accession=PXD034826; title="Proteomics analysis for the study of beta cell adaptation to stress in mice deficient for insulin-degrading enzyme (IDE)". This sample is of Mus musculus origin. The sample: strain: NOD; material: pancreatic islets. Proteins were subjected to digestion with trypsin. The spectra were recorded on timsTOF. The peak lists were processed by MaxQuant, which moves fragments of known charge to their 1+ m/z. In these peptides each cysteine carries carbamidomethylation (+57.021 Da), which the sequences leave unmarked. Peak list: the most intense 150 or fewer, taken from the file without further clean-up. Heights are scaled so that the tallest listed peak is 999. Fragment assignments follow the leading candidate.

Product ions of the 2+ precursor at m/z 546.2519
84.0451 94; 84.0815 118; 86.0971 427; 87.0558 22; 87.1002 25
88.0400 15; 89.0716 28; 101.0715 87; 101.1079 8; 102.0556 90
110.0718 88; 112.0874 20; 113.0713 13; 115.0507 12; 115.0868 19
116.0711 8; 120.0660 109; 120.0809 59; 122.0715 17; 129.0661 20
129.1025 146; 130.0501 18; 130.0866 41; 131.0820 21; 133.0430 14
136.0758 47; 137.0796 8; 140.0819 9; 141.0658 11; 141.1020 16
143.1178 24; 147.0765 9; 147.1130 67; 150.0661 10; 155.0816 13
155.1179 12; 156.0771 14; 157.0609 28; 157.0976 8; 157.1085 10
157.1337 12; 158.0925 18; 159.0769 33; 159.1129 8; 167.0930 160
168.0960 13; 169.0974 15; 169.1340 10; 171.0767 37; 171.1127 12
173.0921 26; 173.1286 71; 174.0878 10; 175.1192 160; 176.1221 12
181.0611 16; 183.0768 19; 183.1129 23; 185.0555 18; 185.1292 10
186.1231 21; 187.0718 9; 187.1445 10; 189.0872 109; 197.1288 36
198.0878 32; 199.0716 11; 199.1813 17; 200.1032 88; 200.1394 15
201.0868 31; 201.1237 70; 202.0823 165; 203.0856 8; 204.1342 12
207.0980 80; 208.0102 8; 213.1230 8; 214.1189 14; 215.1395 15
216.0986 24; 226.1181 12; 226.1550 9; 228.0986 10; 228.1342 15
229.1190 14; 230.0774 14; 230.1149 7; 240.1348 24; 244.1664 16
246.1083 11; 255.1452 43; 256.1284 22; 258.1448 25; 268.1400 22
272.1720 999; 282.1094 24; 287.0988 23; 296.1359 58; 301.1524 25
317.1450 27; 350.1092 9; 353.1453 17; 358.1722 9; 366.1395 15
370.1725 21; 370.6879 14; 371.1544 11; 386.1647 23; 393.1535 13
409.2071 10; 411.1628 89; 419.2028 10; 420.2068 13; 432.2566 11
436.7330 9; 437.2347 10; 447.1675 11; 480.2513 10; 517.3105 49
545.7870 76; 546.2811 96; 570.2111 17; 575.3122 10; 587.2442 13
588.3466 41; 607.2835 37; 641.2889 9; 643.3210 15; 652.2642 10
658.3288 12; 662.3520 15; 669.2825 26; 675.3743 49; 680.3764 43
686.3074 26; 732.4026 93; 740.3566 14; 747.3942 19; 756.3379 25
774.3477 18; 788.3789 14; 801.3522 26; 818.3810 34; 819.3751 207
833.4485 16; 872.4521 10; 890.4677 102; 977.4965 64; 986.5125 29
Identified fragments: 120.0660 y1 +T | 207.0980 y2 +S | 202.0823 b2 +SN | 301.1524 b3 +V | 587.2442 b6 +NDG | 686.3074 b7 +V | 102.0556 y1-H2O | 189.0872 y2-H2O | 317.1450 y3-H2O | 185.0555 b2-NH3 | 570.2111 b6-NH3 | 669.2825 b7-NH3 | 174.0878 a2 | 84.0451 imm. Q-NH3 | 87.0558 imm. N | 88.0400 imm. D | 101.0715 imm. Q | 203.0856 b2 isotope
Peptide call: SNVNDGVAQST
Chance of being right: 80%